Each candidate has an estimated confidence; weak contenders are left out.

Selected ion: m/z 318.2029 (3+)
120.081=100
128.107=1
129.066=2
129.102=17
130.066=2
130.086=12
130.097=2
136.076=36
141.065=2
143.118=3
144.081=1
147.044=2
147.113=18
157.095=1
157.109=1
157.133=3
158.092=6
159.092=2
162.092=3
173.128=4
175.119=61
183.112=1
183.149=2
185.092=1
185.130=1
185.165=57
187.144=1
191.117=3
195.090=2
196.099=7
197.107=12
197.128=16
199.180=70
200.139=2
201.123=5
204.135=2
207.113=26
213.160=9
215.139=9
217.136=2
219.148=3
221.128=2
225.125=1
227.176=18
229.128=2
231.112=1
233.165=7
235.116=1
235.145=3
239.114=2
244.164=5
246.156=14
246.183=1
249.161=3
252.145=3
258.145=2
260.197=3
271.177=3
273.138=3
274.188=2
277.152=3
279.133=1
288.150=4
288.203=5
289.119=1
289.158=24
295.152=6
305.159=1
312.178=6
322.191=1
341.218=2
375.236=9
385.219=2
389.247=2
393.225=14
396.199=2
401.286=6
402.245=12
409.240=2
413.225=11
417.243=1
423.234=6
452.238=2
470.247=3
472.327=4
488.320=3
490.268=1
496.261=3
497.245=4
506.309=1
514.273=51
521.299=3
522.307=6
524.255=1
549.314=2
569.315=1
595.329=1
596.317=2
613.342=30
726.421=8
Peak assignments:
175.12 → y1 +R
312.18 → y2 +H
413.23 → y3 +T
514.27 → y4 +T
613.34 → y5 +V
726.42 → y6 +L
227.18 → b2 +II
157.11 → y1-H2O
158.09 → y1-NH3
295.15 → y2-NH3
396.20 → y3-NH3
496.26 → y4-H2O
497.25 → y4-NH3
595.33 → y5-H2O
596.32 → y5-NH3
199.18 → a2
Ranked matches: {"IILVTTHR": "99%"}
Modifications: none; Share of listed intensity explained: 34%; Backbone bonds with an ion: 6 of 7; Order taken from the database: none

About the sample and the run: Peptides were produced with trypsin as the protease. Instrument: Q Exactive HF, HCD.